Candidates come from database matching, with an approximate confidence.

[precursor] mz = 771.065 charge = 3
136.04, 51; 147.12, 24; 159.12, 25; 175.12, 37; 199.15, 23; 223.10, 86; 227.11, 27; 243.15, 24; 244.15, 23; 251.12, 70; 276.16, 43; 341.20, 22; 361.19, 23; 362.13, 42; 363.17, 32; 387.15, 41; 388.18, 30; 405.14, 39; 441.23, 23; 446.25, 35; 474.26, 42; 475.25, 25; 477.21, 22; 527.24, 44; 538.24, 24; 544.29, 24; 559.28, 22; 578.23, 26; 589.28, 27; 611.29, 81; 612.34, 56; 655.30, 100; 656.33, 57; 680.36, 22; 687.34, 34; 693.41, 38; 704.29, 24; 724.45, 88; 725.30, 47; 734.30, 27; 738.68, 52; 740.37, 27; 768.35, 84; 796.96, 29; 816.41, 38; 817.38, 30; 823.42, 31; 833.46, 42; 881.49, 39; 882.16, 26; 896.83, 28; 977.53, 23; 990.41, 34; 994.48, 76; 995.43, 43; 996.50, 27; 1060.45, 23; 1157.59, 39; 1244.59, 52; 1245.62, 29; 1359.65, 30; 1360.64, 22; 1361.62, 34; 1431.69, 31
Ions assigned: 136.04 is Y immonium, 175.12 is y1, 223.10 is a2, 251.12 is b2, 361.19 is y3, 362.13 is b3-H2O, 441.23 is b7²⁺, 474.26 is y4, 527.24 is b4, 578.23 is b10²⁺, 611.29 is y5, 655.30 is b5, 656.33 is b5+i, 680.36 is y12²⁺, 724.45 is y6, 725.30 is y6+i, 740.37 is a6, 768.35 is b6, 823.42 is y7, 881.49 is b7, 977.53 is y9-NH3, 994.48 is y9, 995.43 is y9+i, 1060.45 is b19-H2O²⁺ or b19-NH3²⁺, 1157.59 is y10, 1244.59 is y11, 1245.62 is y11+i, 1359.65 is y12, 1360.64 is y12+i
Peptide call: HIEFQILADSYGNVIHLGER [very high]
PTMs: none; Source protein: Biotin carboxylase (Tery_3707, Q10YA8); Protein positions: 209-228; Organism: Trichodesmium erythraeum; Observed mass: 2310.173 Da

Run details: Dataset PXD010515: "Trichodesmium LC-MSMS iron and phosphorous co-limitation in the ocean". The sample was taken from Trichodesmium erythraeum IMS101. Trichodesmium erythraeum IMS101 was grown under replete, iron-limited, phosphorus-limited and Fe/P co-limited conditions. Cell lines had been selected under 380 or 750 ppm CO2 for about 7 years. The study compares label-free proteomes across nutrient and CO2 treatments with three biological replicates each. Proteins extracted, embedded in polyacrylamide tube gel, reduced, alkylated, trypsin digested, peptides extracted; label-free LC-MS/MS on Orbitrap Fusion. Conditions of this sample: strain: IMS101. Proteins were proteolysed with trypsin. The instrument in this experiment was Orbitrap Fusion. MS2 resolution: low (0.5 m/z tolerance).